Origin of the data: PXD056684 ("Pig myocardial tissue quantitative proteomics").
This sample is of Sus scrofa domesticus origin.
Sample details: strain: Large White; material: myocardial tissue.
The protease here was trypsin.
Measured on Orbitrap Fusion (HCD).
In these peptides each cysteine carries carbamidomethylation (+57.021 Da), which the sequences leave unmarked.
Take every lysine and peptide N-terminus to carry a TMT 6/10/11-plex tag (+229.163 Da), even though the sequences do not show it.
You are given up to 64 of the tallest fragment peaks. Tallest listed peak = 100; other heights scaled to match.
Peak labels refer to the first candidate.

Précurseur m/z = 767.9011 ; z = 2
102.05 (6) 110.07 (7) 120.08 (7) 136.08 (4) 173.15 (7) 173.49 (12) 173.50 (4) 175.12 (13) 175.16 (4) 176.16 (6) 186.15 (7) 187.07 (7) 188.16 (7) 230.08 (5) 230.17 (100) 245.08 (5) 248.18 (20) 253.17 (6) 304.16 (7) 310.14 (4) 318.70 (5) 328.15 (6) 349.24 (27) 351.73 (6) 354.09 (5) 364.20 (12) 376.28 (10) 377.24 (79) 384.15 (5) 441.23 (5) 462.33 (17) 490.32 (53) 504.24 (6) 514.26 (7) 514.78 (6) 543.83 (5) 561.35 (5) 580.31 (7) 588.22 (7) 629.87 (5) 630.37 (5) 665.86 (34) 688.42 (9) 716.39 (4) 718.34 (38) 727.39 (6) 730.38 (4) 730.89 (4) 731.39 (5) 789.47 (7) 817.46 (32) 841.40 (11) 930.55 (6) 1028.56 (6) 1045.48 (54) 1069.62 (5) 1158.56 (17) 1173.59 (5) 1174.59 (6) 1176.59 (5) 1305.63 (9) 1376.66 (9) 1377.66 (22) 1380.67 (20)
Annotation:
| m/z | ion |
|---|---|
| 230.17 | intact tag |
| 377.24 | b(1) |
| 1045.48 | y(9) |
| 490.32 | b(2) |
| 718.34 | y(6) |
| 665.86 | b(9)^2 |
| 817.46 | b(5) |
| 349.24 | a(1) |
| 1158.56 | y(10) |
| 462.33 | a(2) |
| 688.42 | b(4) |
| 120.08 | Imm-F |
| 789.47 | a(5) |
| 514.26 | internal LRED |
| 588.22 | y(5)-17 |
| 187.07 | y(2)-18 |
| 930.55 | b(6) |
| 328.15 | internal PTE |
| 102.05 | Imm-E |
| 543.83 | b(7)^2 |
| 1069.62 | b(7)-17 |
| 441.23 | internal LPTE |
| 245.08 | internal ED |
| 731.39 | b(10)^2 iso2 |
| 310.14 | internal PTE-18 |
| 730.89 | b(10)^2 iso1 |
| 730.38 | b(10)^2 |
Top candidate: FLPTELREDEG
Estimated confidence: confident, 99%
PTMs: only the fixed ones
Elemental formula: C65[13C]4H108N15[15N]O23
Calculated mass: 1533.7878 Da
Error: -0.1 ppm
Matched intensity: 66%
Cleavages seen: 8 of 10
Measured neutral mass: 1533.788 Da